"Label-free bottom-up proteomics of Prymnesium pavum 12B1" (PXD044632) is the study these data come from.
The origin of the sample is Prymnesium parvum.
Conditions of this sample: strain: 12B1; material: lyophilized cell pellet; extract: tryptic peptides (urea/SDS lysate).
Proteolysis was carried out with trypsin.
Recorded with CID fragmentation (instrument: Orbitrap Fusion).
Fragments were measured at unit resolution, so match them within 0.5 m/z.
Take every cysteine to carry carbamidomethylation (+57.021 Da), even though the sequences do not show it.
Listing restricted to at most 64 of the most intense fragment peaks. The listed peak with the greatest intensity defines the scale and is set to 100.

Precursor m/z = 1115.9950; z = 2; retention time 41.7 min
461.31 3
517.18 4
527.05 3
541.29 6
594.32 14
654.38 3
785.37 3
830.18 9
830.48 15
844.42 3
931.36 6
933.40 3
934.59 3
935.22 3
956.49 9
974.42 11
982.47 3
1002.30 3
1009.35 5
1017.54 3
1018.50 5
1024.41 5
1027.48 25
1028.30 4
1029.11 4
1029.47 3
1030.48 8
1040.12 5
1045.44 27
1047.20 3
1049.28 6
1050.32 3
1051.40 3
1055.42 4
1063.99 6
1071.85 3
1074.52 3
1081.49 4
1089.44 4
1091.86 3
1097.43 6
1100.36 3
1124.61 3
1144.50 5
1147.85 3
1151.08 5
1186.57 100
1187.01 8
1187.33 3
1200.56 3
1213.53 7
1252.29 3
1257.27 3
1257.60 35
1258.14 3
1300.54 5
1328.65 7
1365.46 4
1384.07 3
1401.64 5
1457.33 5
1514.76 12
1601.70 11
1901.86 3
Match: EAEGATASGEAAPASTPADEAEAK (confidence 0.99)
PTMs: none | Chemical formula: C90H143N25O41 | Calculated monoisotopic mass: 2229.9873 Da | Error: -5.3 ppm | Intensity explained: 63% | Backbone bonds with an ion: 10 of 23 | Species: Prymnesium parvum | Measured neutral mass: 2229.975 Da
Peak labels:
461.31 3 n/a
517.18 4 n/a
527.05 3 n/a
541.29 6 b(6)-H2O
594.32 14 n/a
654.38 3 n/a
785.37 3 n/a
830.18 9 n/a
830.48 15 y(8)
844.42 3 n/a
931.36 6 y(9)
933.40 3 n/a
934.59 3 n/a
935.22 3 n/a
956.49 9 b(11)-H2O
974.42 11 b(11)
982.47 3 n/a
1002.30 3 n/a
1009.35 5 n/a
1017.54 3 a(12)
1018.50 5 y(10)
1024.41 5 n/a
1027.48 25 b(12)-H2O
1028.30 4 b(12)-H2O M+1
1029.11 4 n/a
1029.47 3 n/a
1030.48 8 n/a
1040.12 5 n/a
1045.44 27 b(12)
1047.20 3 n/a
1049.28 6 n/a
1050.32 3 n/a
1051.40 3 n/a
1055.42 4 n/a
1063.99 6 n/a
1071.85 3 n/a
1074.52 3 n/a
1081.49 4 n/a
1089.44 4 y(11)
1091.86 3 n/a
1097.43 6 n/a
1100.36 3 n/a
1124.61 3 b(13)-H2O
1144.50 5 n/a
1147.85 3 n/a
1151.08 5 n/a
1186.57 100 y(12)
1187.01 8 n/a
1187.33 3 n/a
1200.56 3 n/a
1213.53 7 b(14)
1252.29 3 n/a
1257.27 3 n/a
1257.60 35 y(13)
1258.14 3 n/a
1300.54 5 b(15)
1328.65 7 y(14)
1365.46 4 n/a
1384.07 3 n/a
1401.64 5 b(16)
1457.33 5 n/a
1514.76 12 y(16)
1601.70 11 y(17)
1901.86 3 y(21)